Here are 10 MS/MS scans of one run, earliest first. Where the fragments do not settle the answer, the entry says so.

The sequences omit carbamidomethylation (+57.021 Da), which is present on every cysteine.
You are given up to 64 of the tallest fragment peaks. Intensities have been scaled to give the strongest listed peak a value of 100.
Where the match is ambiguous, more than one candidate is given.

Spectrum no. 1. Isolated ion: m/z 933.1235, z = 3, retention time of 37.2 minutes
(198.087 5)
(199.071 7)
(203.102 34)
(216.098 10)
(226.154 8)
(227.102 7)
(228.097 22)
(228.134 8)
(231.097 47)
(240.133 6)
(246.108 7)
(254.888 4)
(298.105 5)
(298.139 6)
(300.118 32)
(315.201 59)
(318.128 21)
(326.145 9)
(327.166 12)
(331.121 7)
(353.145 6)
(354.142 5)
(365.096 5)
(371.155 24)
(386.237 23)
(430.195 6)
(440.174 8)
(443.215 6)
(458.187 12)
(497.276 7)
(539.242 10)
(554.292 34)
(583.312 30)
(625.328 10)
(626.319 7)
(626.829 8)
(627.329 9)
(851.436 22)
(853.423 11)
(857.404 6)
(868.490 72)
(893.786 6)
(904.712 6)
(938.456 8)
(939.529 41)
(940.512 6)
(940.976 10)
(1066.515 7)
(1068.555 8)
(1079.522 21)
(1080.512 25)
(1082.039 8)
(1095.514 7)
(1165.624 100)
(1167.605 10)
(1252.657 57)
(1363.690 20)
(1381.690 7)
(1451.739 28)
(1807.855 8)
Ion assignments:
315.201  y3
386.237  y4
868.490  y8
939.529  y9
1068.555  y10
1165.624  y11
583.312  y11^2
1252.657  y12
626.829  y12^2
1451.739  y14
231.097  b2
318.128  b3
497.276  y5-18
625.328  y6-18
626.319  y6-17
1363.690  y13-17
300.118  b3-18
371.155  b4-18
458.187  b5-18
203.102  a2
198.087  internal-QS-18
216.098  internal-QS
226.154  internal-PK
227.102  internal-PE
228.097  internal-SAS-18
228.134  internal-VQ
240.133  internal-APA
246.108  internal-SAS
298.139  internal-PEA
554.292  internal-PKQEA
627.329  y12^2 iso1
Peptide matches: {"TESASVQGRN[Deamidated]TDVAQSPEAPKQEAPAK": "25%", "TESASVQ[Deamidated]GRNTDVAQSPEAPKQEAPAK": "20%", "TESASVQGR[Deamidated]NTDVAQSPEAPKQEAPAK": "20%", "TESASVQGRNTDVAQ[Deamidated]SPEAPKQEAPAK": "15%"}
Precursor neutral mass: 2796.349 Da

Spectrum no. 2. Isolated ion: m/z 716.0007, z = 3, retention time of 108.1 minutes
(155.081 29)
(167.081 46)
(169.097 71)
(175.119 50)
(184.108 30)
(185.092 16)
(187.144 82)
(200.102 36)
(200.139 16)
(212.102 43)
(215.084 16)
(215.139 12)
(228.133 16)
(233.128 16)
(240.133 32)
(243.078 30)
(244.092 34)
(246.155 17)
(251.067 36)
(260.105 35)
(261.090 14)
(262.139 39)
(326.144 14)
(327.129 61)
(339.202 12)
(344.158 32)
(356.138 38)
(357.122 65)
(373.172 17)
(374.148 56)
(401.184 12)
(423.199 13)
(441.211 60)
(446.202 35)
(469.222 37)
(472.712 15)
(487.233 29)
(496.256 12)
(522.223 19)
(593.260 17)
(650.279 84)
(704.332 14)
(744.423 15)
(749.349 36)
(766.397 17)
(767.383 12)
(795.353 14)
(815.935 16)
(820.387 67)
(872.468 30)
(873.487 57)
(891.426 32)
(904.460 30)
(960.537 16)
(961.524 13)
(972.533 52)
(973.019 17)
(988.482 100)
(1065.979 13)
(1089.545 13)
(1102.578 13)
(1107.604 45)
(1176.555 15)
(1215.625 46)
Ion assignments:
262.139  y2
522.223  y4
593.260  y5
650.279  y6
749.349  y7
820.387  y8
891.426  y9
988.482  y10
1176.555  y12
260.105  b2
374.148  b3
487.233  b4
373.172  y3-18
243.078  b2-17
356.138  b3-18
357.122  b3-17
469.222  b4-18
795.353  b8-18
212.102  internal-PGG
228.133  internal-AVG
240.133  internal-PAA
327.129  internal-PGGD
339.202  internal-PAAV
Peptide matches: {"QMNIPGGDR[Deamidated]STPAAVGAMEDK": "70%", "QMNIPGGDRSTPAAVGAMEDK selected as M+1": "25%"}
Precursor neutral mass: 2144.980 Da

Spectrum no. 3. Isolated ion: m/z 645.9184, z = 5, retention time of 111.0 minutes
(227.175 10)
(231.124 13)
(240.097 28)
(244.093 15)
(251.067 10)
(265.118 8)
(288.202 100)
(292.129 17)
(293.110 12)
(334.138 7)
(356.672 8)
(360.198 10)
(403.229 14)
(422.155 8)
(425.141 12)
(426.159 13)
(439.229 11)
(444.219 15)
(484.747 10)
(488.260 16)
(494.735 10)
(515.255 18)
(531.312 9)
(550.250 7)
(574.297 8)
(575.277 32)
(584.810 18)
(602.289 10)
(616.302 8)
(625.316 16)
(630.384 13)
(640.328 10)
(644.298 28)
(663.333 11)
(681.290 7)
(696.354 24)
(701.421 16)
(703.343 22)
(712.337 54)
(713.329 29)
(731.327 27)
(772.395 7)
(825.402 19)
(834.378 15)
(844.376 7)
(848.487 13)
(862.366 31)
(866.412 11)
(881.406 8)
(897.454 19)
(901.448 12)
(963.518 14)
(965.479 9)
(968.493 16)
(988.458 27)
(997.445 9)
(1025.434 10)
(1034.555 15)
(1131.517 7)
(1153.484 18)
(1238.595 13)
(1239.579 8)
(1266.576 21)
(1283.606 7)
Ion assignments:
288.202  y2
403.229  y3
575.277  y5
712.337  y6
356.672  y6^2
897.454  y8
968.493  y9
484.747  y9^2
584.810  y11^2
444.219  b4
515.255  b5
644.298  b6
731.327  b7
862.366  b8
1025.434  b9
1153.484  b10
1266.576  b11
640.328  y12-17^2
616.302  a6
834.378  a8
997.445  a9
265.118  internal-YE-28
292.129  internal-YQ
293.110  internal-YE
422.155  internal-YEE
425.141  internal-HGDD
550.250  internal-KYEE
Peptide matches: {"SRAEAESMYQIKYEELQSLAGKHGDDLR selected as M+1": "90%"}
Monoisotopic mass: 3223.5568 Da
Precursor neutral mass: 3224.556 Da (M+1 peak)

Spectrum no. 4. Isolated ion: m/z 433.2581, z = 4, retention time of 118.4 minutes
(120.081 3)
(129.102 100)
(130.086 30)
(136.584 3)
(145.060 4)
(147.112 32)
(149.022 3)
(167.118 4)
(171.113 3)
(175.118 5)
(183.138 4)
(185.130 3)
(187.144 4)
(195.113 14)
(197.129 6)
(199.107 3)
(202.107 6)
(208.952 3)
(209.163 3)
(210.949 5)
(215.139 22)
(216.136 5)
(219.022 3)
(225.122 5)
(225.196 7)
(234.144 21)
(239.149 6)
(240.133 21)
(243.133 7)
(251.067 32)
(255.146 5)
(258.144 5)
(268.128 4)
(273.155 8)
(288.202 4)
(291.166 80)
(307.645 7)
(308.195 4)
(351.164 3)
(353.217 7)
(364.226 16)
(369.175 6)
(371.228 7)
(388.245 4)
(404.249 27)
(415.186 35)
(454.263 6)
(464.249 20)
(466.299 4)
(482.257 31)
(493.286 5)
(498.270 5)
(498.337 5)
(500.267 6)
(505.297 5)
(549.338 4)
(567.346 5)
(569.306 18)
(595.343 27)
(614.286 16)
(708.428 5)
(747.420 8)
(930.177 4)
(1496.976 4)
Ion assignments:
147.112  y1
234.144  y2
291.166  y3
404.249  y4
505.297  y5
747.420  y7
243.133  b2
371.228  b3
500.267  b4
129.102  y1-18
130.086  y1-17
216.136  y2-18
273.155  y3-18
493.286  y9-18^2
225.122  b2-18
353.217  b3-18
482.257  b4-18
595.343  b5-18
708.428  b6-18
215.139  a2
145.060  internal-GS
171.113  internal-IG
240.133  internal-KE-18
258.144  internal-KE
Peptide matches: {"ELKELIQKELTIGSK selected as M+1": "90%"}
Monoisotopic mass: 1728.0033 Da
Precursor neutral mass: 1729.003 Da (M+1 peak)

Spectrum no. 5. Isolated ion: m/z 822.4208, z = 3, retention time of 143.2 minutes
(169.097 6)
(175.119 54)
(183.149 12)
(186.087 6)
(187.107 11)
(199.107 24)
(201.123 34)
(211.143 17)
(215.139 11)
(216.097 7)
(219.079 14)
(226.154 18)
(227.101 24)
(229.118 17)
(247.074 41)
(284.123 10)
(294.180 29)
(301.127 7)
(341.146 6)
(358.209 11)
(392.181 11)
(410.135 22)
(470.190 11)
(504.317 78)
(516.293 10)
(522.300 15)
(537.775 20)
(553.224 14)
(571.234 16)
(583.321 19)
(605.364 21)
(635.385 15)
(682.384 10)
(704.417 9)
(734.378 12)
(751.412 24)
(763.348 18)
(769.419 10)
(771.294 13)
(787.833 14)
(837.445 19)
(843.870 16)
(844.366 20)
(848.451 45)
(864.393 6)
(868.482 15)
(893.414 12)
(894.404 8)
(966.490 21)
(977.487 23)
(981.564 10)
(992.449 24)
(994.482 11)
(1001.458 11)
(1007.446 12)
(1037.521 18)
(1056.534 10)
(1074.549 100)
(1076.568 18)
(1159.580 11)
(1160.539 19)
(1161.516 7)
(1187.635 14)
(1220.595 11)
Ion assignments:
294.180  y2
504.317  y4
605.364  y5
848.451  y8
977.487  y9
1074.549  y10
537.775  y10^2
1187.635  y11
247.074  b2
410.135  b3
763.348  b6
864.393  b7
992.449  b8
1159.580  b21^2
1056.534  y10-18
1160.539  b10-18
1161.516  b10-17
219.079  a2
169.097  internal-VS-18
183.149  internal-LP-28
187.107  internal-VS
199.107  internal-TP
211.143  internal-LP
226.154  internal-PK
227.101  internal-PE
284.123  internal-PEG
341.146  internal-PEGG
358.209  internal-KQT
470.190  internal-PEGGE
571.234  internal-PEGGET
583.321  internal-PKQTQ
682.384  internal-PKQTQV
Peptide matches: {"MDYPKQTQVSVLPEGGETPLFK selected as M+1": "90%"}
Monoisotopic mass: 2463.2356 Da
Precursor neutral mass: 2464.241 Da (M+1 peak)

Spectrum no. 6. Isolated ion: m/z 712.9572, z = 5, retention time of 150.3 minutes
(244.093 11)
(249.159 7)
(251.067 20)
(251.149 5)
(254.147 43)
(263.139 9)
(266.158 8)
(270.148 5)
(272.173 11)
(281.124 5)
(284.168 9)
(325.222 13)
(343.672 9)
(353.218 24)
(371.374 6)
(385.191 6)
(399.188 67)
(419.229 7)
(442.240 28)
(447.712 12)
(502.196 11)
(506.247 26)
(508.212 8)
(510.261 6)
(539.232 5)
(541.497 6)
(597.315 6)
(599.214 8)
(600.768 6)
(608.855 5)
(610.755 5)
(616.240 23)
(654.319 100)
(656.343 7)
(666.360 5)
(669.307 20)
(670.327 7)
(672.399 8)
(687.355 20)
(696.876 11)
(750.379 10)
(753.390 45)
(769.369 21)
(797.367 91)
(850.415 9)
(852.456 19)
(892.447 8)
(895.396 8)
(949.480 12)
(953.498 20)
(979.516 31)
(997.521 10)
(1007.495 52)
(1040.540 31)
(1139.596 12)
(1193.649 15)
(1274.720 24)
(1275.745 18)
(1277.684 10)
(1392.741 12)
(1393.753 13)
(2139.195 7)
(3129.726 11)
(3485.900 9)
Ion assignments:
284.168  y2
442.240  y4
654.319  y6
753.390  y7
852.456  y8
953.498  y9
1040.540  y10
1139.596  y11
1392.741  y14
696.876  y14^2
506.247  b4
669.307  b5
797.367  b6
399.188  b6^2
447.712  b7^2
1007.495  b8
266.158  y2-18
1277.684  y13-18
895.396  b16-17^2
769.369  a6
244.093  internal-EN
254.147  internal-VPG
263.139  internal-VY
353.218  internal-VPGV
502.196  internal-PGMSE
508.212  internal-PDSAH
616.240  internal-PGMSEN
1393.753  y14 iso1
Peptide matches: {"RPHDYQPLPGMSENPSVYVPGVVSTVVPDSAHK selected as M+1": "65%", "RPHDYQPLPGMSEN[Deamidated]PSVYVPGVVSTVVPDSAHK": "20%"}
Precursor neutral mass: 3559.750 Da (M+1 peak)

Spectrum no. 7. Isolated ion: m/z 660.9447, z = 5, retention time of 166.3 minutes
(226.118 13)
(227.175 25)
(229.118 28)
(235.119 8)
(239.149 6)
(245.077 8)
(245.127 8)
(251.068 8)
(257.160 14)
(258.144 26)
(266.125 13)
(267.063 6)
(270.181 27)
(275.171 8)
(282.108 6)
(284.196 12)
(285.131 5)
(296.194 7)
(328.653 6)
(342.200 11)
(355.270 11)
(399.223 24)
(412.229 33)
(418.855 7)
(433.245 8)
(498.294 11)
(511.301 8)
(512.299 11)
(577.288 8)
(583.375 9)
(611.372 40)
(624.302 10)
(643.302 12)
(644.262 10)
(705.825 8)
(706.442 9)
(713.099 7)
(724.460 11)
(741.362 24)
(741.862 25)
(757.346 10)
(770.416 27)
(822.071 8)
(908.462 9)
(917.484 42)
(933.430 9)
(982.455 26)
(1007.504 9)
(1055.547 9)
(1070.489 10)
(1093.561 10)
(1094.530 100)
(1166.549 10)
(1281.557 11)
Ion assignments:
275.171  y2
412.229  y3
511.301  y4
770.416  y7
917.484  y8
741.362  y13^2
270.181  b3
611.372  b6
724.460  b7
257.160  y2-18
258.144  y2-17
706.442  b7-18
284.196  internal-GIL
342.200  internal-ILD
399.223  internal-GILD
512.299  y4 iso1
741.862  y13^2 iso1
Peptide matches: {"LVGILDILDEENRLPQPSDQHFTSAVHQK selected as M+1": "65%", "LVGILDILDEEN[Deamidated]RLPQPSDQHFTSAVHQK": "15%", "LVGILDILDEENRLPQ[Deamidated]PSDQHFTSAVHQK": "10%"}
Precursor neutral mass: 3299.687 Da (M+1 peak)

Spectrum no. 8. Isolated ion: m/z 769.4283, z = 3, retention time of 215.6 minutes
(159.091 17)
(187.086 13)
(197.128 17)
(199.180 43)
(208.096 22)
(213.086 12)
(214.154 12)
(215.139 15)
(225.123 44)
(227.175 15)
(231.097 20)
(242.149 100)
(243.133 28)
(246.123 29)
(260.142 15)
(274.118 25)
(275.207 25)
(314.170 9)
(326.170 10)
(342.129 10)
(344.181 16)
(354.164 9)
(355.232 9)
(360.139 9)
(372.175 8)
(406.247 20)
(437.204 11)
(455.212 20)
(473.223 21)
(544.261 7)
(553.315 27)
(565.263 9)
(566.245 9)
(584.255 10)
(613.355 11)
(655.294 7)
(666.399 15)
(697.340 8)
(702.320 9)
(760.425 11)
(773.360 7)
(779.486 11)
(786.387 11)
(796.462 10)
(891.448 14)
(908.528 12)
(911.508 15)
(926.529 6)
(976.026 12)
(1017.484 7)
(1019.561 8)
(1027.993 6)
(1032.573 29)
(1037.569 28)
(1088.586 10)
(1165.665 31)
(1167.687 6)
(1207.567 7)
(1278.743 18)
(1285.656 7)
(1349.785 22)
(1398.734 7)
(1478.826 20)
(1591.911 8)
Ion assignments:
275.207  y2
406.247  y3
553.315  y4
666.399  y5
779.486  y6
908.528  y7
1037.569  y8
1165.665  y9
1278.743  y10
1349.785  y11
1478.826  y12
1591.911  y13
796.462  y13^2
911.508  y15^2
976.026  y16^2
1032.573  y17^2
242.149  b2
355.232  b3
1019.561  y8-18
225.123  b2-17
697.340  b6-17
214.154  a2
199.180  internal-LL-28
213.086  internal-ET-18
215.139  internal-LE-28
227.175  internal-LL
231.097  internal-ET
243.133  internal-LE
260.142  internal-MK
314.170  internal-IEA
326.170  internal-LET-18
342.129  internal-ETE-18
344.181  internal-LET
354.164  internal-EIE-18
360.139  internal-ETE
372.175  internal-EIE
473.223  internal-LETE
Peptide matches: {"LQLETEIEALKEELLFMKK selected as M+1": "90%"}
Monoisotopic mass: 2304.2651 Da
Precursor neutral mass: 2305.263 Da (M+1 peak)

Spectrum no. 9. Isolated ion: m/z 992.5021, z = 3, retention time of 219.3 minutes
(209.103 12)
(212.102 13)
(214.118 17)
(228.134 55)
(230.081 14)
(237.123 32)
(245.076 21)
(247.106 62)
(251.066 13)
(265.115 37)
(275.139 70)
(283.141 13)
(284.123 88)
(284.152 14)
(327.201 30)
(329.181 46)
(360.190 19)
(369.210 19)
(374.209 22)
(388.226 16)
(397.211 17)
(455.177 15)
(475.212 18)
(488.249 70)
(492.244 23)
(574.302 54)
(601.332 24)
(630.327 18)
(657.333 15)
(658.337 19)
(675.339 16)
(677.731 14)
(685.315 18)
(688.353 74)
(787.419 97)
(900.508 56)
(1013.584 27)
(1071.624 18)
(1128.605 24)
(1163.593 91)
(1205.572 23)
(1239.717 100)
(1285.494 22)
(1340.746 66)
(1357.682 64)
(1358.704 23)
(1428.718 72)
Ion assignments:
388.226  y3
574.302  y4
688.353  y5
787.419  y6
900.508  y7
1013.584  y8
1128.605  y9
1357.682  y11
1428.718  y12
265.115  b2
492.244  b4
247.106  b2-18
360.190  b3-18
475.212  b4-17
237.123  a2
327.201  internal-LNV
329.181  internal-TLN
Peptide matches: {"YTLNVLEDLGDGQKANDDIIVNWVNR selected as M+1": "90%"}
Monoisotopic mass: 2973.4832 Da
Precursor neutral mass: 2974.484 Da (M+1 peak)

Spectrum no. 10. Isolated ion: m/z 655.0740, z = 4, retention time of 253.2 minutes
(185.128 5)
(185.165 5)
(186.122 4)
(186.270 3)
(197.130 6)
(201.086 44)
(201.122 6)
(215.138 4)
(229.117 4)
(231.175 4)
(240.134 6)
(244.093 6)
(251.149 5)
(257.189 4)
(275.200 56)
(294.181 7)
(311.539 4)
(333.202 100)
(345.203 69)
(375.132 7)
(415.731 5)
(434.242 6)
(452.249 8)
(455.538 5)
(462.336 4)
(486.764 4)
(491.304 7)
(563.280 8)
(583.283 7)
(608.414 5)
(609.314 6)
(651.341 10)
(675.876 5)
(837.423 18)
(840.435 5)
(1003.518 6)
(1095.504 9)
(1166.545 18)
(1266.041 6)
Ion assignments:
294.181  y2
452.249  y4
651.341  y6
837.423  y7
1095.504  y9
1166.545  y10
201.086  b2
434.242  y4-18
563.280  y5-17
375.132  internal-MDQ
Peptide matches: {"AEMDQILHGLDKVAEEWAQGTFK selected as M+1": "90%"}
Monoisotopic mass: 2615.2690 Da
Precursor neutral mass: 2616.267 Da (M+1 peak)

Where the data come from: The specimen is from Homo sapiens. The sample: material: colon mucosa biopsy; clinical group: rheumatoid arthritis, gastrointestinal healthy; method: label-free LC-MS/MS, Q Exactive Plus, positive DDA. Enzyme: trypsin. Ion dissociation was performed by HCD.